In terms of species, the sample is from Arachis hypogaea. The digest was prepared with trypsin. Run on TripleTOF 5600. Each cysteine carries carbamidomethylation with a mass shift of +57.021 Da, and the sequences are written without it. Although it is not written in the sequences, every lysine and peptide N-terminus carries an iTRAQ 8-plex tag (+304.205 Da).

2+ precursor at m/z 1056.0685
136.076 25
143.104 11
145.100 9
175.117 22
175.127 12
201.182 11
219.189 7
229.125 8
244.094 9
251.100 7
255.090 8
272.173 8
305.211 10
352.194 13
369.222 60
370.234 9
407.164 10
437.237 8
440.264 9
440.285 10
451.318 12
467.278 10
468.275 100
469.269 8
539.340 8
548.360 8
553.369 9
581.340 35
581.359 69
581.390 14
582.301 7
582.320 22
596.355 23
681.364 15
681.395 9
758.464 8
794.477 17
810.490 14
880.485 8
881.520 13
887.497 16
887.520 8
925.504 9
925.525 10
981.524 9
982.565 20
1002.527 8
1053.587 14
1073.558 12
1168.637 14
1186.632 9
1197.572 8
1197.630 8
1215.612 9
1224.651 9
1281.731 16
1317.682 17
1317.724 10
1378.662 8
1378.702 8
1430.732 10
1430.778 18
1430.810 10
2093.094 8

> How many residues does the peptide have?
16 amino acid residues.

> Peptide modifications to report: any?
The answer is no.

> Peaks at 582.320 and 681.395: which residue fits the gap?
Taking the difference yields 99.075, in agreement with valine (V), residue mass 99.068.

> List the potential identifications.
YNVLMIADEIQTGLAR
Posterior probability: 99%

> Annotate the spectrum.
ion	m/z
y1	175.117
y7	758.464
y8	887.497
y9	1002.527
y10	1073.558
y11	1186.632
y12	1317.682
y13	1430.778
b1	468.275
b2	582.320
b3	681.395
b4	794.477
b5	925.504
b8	1224.651
y2-NH3	229.125
y11-H2O	1168.637
a1	440.285
immonium Y	136.076
whole tag	305.211

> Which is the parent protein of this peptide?
Uncharacterized protein (Ahy_A03g012478, A0A445DTJ5), residues 470 to 485 (not unique: other genes encoding it, 3).

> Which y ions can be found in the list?
y1, y7, y8, y9, y10, y11, y12 and y13.

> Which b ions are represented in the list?
b1, b2, b3, b4, b5 and b8.

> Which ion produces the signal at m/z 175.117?
Peak m/z 175.117 -> y1: the last residue (R), charge 1+.